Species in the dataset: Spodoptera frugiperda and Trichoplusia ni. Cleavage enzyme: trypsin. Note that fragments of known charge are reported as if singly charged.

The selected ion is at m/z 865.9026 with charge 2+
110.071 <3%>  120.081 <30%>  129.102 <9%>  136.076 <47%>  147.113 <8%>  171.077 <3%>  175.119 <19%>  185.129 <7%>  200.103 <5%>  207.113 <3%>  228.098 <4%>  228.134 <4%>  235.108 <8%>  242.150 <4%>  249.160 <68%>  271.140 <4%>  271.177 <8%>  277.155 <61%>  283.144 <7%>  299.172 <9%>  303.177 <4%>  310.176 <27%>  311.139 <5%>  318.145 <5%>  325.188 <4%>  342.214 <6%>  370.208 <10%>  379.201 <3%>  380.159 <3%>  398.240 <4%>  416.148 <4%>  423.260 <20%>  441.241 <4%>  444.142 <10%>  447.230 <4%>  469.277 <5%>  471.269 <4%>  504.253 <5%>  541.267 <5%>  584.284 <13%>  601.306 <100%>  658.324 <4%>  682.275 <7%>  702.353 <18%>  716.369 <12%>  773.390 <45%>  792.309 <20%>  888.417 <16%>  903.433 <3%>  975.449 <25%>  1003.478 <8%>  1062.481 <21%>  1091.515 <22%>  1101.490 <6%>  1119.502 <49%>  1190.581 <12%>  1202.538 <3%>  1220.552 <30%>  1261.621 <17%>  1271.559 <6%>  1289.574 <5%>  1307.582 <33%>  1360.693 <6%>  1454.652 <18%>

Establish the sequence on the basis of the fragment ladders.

The precursor m/z of 865.9026 at charge 2+ translates to a neutral mass of 1729.791 Da.

y series, C-terminal residue first, counted from water plus a proton (19.018):
y1 175.119: +156.101 = R
y2 303.177: +128.058 = Q
y4 447.230: +144.053 = a gap consistent with G + S
y5 504.253: +57.023 = G
y6 601.306: +97.053 = P
y7 702.353: +101.047 = T
y8 773.390: +71.037 = A
y9 888.417: +115.027 = D
y10 975.449: +87.032 = S
y11 1062.481: +87.032 = S
y12 1119.502: +57.021 = G
y13 1220.552: +101.050 = T
y14 1307.582: +87.030 = S
y15 1454.652: +147.070 = F
What remains between the final y ion and the whole peptide (MH+)? 276.15 = a gap consistent with L/I + Y

Reading, N- to C-terminus: (276.15 Da)FSTGSSDATPG(144.053 Da)QR (unresolved stretches are given as masses).

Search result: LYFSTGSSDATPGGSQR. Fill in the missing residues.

The gap of 276.15 is LY, calculated 276.147.
The gap of 144.053 is GS, calculated 144.053.
The whole peptide comes to 1729.791 Da, against 1729.791 measured.

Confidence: 99%
Peak identities:
120.081	Imm-F
136.076	Imm-Y
175.119	y1
207.113	internal FS-CO
235.108	internal FS
249.160	a2
277.155	b2
283.144	internal YF-CO
303.177	y2
311.139	internal YF
447.230	y4
504.253	y5
584.284	y6-NH3
601.306	y6
702.353	y7
773.390	y8
888.417	y9
975.449	y10
1062.481	y11
1101.490	y12-H2O
1119.502	y12
1202.538	y13-H2O
1220.552	y13
1289.574	y14-H2O
1307.582	y14
1454.652	y15